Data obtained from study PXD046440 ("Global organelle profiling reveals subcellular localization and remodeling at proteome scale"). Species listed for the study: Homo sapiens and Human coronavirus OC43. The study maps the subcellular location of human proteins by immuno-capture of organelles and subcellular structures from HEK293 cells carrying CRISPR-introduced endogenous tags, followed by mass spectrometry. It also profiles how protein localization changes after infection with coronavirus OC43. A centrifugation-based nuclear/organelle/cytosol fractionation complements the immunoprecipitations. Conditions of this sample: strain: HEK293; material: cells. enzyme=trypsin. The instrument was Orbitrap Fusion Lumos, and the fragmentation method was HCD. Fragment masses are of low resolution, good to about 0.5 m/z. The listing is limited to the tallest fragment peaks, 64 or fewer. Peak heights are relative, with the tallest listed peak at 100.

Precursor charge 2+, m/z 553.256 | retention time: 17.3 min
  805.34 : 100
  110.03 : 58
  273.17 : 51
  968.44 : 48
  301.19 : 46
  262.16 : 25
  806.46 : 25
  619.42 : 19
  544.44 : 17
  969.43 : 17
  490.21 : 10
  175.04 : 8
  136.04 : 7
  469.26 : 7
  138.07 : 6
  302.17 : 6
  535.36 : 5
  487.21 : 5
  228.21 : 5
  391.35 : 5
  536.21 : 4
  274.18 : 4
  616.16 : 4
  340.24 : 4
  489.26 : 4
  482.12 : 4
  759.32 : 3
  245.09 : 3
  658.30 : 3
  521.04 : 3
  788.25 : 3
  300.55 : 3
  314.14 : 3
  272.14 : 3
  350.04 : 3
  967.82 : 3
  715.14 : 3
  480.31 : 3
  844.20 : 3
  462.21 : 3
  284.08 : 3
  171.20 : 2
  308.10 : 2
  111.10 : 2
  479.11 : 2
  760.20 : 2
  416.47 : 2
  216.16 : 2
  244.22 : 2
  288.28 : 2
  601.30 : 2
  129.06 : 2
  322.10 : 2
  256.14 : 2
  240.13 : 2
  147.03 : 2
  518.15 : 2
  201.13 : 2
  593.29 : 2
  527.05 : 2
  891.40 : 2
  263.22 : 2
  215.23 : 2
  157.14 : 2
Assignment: HYWEVESR
How sure: 0.99
Formula: C50H68N14O15; Calculated mass: 1104.4989 Da; Intensity explained: 69%; Cleavages seen: 7 of 7; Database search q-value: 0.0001; Species: Homo sapiens; Precursor neutral mass: 1104.497 Da; Order not fixed by the main ion series: none
What each peak is: y1+ (175.04) | y2+ (262.16) | y3+ (391.35) | y4+ (490.21) | y5+ (619.42) | y6+ (805.34) | y7+ (968.44) | b2+ (301.19) | b3+ (487.21) | b4+ (616.16) | y1-H2O+ (157.14) | y2-H2O+ (244.22) | y2-NH3+ (245.09) | y5-H2O+ (601.30) | b3-H2O+ (469.26) | a2+ (273.17) | parent-H2O++ (544.44) | imm. Y (136.04) | y6+ isotope (806.46) | y7+ isotope (969.43)